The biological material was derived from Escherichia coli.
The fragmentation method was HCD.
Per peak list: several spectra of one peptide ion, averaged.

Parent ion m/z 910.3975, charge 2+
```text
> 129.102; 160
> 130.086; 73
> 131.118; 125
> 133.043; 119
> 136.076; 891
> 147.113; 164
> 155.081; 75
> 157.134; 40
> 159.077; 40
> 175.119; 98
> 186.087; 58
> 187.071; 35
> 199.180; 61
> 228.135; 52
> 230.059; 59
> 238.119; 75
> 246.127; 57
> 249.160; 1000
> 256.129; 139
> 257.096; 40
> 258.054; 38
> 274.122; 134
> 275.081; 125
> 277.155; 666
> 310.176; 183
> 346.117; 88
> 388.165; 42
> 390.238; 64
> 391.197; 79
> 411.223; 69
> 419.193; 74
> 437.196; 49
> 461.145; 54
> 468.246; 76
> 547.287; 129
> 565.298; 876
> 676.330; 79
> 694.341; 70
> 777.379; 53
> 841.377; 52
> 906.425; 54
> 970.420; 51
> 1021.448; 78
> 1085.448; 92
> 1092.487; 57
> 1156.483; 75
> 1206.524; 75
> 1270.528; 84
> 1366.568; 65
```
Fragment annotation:
y(1) 147.113
y(2) 310.176
y(3) 411.223
y(4) 468.246
y(5) 565.298
y(6) 694.341
y(7) 841.377
y(8) 970.420
y(9) 1085.448
y(10) 1156.483
y(11) 1270.528
b(2) 277.155
b(3) 390.238
y(1)-H2O 129.102
y(1)-NH3 130.086
y(5)-H2O 547.287
y(6)-H2O 676.330
y(7)-CH4SO 777.379
y(8)-CH4SO 906.425
y(9)-CH4SO 1021.448
y(10)-CH4SO 1092.487
y(11)-CH4SO 1206.524
y(12)-CH4SO 1366.568
a(2) 249.160
int. PG 155.081
int. GT 159.077
int. NA 186.087
int. AD 187.071
int. PGT-H2O 238.119
int. LC(+57.02)-CO 246.127
int. PGT 256.129
int. LC(+57.02) 274.122
int. C(+57.02)N 275.081
int. C(+57.02)NA 346.117
int. LC(+57.02)N 388.165
int. PGTY 419.193
int. C(+57.02)NAD 461.145
immonium C(cam) 133.043
immonium Y 136.076
Rank 1: YLLC(+57.02)NADEM(+15.99)EPGTYK, probability 0.99
Mods: carbamidomethylation on C4 and oxidation on M9
Formula: C78H118N18O28S2
Organism: Escherichia coli
Residues the ladder does not order: Y1-L2